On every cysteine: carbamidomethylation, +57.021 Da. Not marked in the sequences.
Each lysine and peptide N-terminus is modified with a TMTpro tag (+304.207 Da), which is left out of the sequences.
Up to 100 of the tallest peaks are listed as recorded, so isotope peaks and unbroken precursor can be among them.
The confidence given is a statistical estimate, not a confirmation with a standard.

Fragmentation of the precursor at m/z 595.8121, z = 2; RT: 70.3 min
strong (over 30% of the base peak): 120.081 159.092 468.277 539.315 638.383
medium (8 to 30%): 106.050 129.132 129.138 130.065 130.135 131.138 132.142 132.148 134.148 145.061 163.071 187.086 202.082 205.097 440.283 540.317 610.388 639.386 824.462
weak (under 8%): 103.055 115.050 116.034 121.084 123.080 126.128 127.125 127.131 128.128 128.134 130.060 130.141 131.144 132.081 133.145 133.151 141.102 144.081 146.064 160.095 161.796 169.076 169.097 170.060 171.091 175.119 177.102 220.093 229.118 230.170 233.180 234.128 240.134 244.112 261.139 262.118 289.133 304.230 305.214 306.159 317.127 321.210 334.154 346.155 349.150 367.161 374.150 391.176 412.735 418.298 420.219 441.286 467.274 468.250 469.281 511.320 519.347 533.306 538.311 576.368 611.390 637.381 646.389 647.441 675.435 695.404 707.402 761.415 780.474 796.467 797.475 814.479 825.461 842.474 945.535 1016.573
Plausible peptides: {"YAVWFGGS": "99%"}
Modifications: only the fixed ones | Elemental formula: C52[13C]7H80N10[15N]2O14 | Intensity explained: 84% | Residues whose order the peaks leave open: none
Peak assignments:
y_1: 106.050
internal GG: 115.050
F immonium: 120.081
F immonium M+1: 121.084
tag reporter: 126.128
tag reporter: 127.125
tag reporter: 127.131
tag reporter: 128.128
tag reporter: 128.134
tag reporter: 129.132
tag reporter: 129.138
tag reporter: 130.135
tag reporter: 130.141
tag reporter: 131.138
tag reporter: 131.144
tag reporter: 132.142
tag reporter: 132.148
tag reporter: 133.145
tag reporter: 133.151
tag reporter: 134.148
y_2-H2O: 145.061
y_2-H2O M+1: 146.064
W immonium: 159.092
W immonium M+1: 160.095
y_2: 163.071
internal FG-CO: 177.102
y_3-H2O: 202.082
internal FG: 205.097
y_3: 220.093
internal FGG: 262.118
intact tag: 305.214
internal WF-CO: 306.159
internal WF: 334.154
y_4-H2O: 349.150
y_4: 367.161
internal WFG: 391.176
a_1: 440.283
a_1 M+1: 441.286
b_1: 468.277
b_1 M+1: 469.281
a_2: 511.320
b_2: 539.315
b_2 M+1: 540.317
a_3: 610.388
a_3 M+1: 611.390
b_3: 638.383
b_3 M+1: 639.386
a_4: 796.467
a_4 M+1: 797.475
b_4: 824.462
b_4 M+1: 825.461

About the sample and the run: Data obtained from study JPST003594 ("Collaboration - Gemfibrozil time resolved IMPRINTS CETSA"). This one is from Homo sapiens. Sample conditions: strain: PC3; fraction: 18. Proteolysis: trypsin. Tandem mass spectra were obtained on Q Exactive by means of HCD fragmentation.